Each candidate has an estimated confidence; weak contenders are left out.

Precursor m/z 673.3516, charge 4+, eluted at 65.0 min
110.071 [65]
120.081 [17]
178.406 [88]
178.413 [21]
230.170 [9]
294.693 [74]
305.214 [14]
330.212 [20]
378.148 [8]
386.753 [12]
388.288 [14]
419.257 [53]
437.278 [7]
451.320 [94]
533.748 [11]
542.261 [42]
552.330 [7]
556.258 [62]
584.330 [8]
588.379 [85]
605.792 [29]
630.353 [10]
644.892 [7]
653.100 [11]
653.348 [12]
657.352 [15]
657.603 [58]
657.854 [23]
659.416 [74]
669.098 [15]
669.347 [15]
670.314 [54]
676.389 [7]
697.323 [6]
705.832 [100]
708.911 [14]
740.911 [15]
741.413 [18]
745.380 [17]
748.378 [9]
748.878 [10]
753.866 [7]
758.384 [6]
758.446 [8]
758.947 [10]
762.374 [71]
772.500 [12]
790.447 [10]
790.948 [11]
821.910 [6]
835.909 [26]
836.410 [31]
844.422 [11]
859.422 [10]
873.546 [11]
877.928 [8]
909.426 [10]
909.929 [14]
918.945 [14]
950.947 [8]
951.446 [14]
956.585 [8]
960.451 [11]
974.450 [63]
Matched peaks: 451.320 y(1) +K[TMTpro], 588.379 y(2) +H, 294.693 y(2)(2+), 659.416 y(3) +A, 330.212 y(3)(2+), 772.500 y(4) +L, 386.753 y(4)(2+), 873.546 y(5) +T, 437.278 y(5)(2+), 584.330 y(7)(2+) +FM[Oxidation], 676.389 y(9)(2+) +AI, 740.911 y(10)(2+) +E, 790.447 y(11)(2+) +V, 419.257 b(1) +[TMTpro]-N, 630.353 b(3) +PN, 745.380 b(4) +D, 859.422 b(5) +N, 974.450 b(6) +D, 556.258 b(7)(2+) +H, 605.792 b(8)(2+) +V, 670.314 b(9)(2+) +E, 705.832 b(10)(2+) +A, 762.374 b(11)(2+) +I, 835.909 b(12)(2+) +F, 909.426 b(13)(2+) +M[Oxidation], 956.585 y(6)-CH4SO, 552.330 y(7)-CH4SO(2+), 708.911 y(10)-CH4SO(2+), 758.446 y(11)-CH4SO(2+), 697.323 b(10)-NH3(2+), 753.866 b(11)-NH3(2+), 950.947 b(14)-H2O(2+), 657.352 parent-CH4SO(4+), 669.098 parent-NH3(4+), 110.071 immonium H, 120.081 immonium F, 305.214 intact tag, 669.347 parent-NH3(4+) iso1, 741.413 y(10)(2+) iso1, 758.947 y(11)-CH4SO(2+) iso1, 790.948 y(11)(2+) iso1, 836.410 b(12)(2+) iso1, 909.929 b(13)(2+) iso1, 951.446 b(14)-H2O(2+) iso1
Shortlist:
* [TMTpro]-NPNDNDHVEAIFM[Oxidation]TLAHK[TMTpro] | 99%
Formula: C105[13C]14H186N28[15N]4O36S | Mass error: -0.2 ppm | Protein match: Ras-related protein Rab-33B (RAB33B, Q9H082) | Observed mass: 2689.377 Da | Order taken from the database: P2-N3

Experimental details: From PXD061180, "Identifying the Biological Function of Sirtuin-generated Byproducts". Sample species: Homo sapiens. Sample conditions: strain: HCT116; material: cell lysate; extract: soluble fraction after 48-58 °C heat gradient; multiplexed treatments: water control, O-acetyl-ADP-ribose, ADP-ribose, nicotinamide, NAD, AMP (1 mM each). The sample was digested using trypsin. Recorded with HCD fragmentation (instrument: Orbitrap Fusion Lumos).